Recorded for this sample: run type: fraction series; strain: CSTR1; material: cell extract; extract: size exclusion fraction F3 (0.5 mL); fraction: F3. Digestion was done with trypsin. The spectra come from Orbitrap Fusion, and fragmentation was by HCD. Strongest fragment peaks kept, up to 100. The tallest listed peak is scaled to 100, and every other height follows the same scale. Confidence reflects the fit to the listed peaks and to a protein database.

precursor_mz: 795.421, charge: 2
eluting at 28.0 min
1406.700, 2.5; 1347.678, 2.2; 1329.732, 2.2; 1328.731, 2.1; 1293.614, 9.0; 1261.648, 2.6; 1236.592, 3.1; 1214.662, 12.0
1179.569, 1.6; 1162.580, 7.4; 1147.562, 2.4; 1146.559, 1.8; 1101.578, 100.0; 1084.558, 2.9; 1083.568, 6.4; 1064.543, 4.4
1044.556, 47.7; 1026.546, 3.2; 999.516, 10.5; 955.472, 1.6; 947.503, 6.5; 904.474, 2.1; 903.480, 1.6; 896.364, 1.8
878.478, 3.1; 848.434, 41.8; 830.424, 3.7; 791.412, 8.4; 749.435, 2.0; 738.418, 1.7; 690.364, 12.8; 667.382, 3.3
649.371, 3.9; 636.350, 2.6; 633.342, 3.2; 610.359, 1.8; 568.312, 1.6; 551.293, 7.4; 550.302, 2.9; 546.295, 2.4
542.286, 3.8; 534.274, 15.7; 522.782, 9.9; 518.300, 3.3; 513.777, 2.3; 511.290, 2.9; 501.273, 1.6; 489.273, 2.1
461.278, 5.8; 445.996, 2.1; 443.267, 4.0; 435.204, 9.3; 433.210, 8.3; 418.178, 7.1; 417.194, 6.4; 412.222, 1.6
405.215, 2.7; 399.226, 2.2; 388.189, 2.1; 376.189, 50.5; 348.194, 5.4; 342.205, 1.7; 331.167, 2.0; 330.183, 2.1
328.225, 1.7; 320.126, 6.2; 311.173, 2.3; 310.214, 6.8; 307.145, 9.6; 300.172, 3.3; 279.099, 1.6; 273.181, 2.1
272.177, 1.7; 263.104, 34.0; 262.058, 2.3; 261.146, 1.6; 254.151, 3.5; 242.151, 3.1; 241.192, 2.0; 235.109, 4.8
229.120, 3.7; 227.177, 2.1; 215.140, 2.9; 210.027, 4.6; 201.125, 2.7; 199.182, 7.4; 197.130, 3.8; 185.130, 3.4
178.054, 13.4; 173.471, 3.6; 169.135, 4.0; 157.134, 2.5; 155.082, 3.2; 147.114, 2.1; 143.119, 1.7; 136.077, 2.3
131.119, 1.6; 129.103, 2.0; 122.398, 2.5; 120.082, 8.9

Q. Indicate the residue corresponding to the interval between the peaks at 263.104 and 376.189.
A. The difference is 113.085, which corresponds to leucine or isoleucine (L/I), residue mass 113.084.

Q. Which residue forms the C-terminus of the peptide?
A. Lysine (K).

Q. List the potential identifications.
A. FDLIGPVGTGVVQC[+57.0215]K, probability 99%

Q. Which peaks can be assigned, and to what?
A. {"y1+": 147.114, "y2+": 307.145, "y3+": 435.204, "y4+": 534.274, "y5+": 633.342, "y6+": 690.364, "y7+": 791.412, "y8+": 848.434, "y9+": 947.503, "y10+": 1044.556, "y10++": 522.782, "y11+": 1101.578, "y11++": 551.293, "y12+": 1214.662, "b2+": 263.104, "b3+": 376.189, "b4+": 489.273, "b5+": 546.295, "y1-H2O+": 129.103, "y3-H2O+": 417.194, "y3-NH3+": 418.178, "y8-H2O+": 830.424, "y10-H2O+": 1026.546, "y10-H2O++": 513.777, "y11-H2O+": 1083.568, "y11-NH3+": 1084.558, "y11-H2O++": 542.286, "a2+": 235.109, "a3+": 348.194, "a4+": 461.278, "a5+": 518.300, "GP internal": 155.082, "PV-CO internal": 169.135, "PV internal": 197.130, "LI-CO internal": 199.182, "DL-CO internal": 201.125, "LI internal": 227.177, "DL internal": 229.120, "GPV internal": 254.151, "GPVG internal": 311.173, "DLI internal": 342.205, "DLIG internal": 399.226, "PVGTG internal": 412.222, "PVGTGV internal": 511.290, "imm(F)": 120.082}

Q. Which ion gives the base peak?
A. m/z 1101.578 is y11+: the last 11 residues (GPVGTGVVQCK), charge 1+.

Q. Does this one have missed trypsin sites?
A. Count: 0.

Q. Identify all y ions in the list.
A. y1, y2, y3, y4, y5, y6, y7, y8, y9, y10, y11 and y12.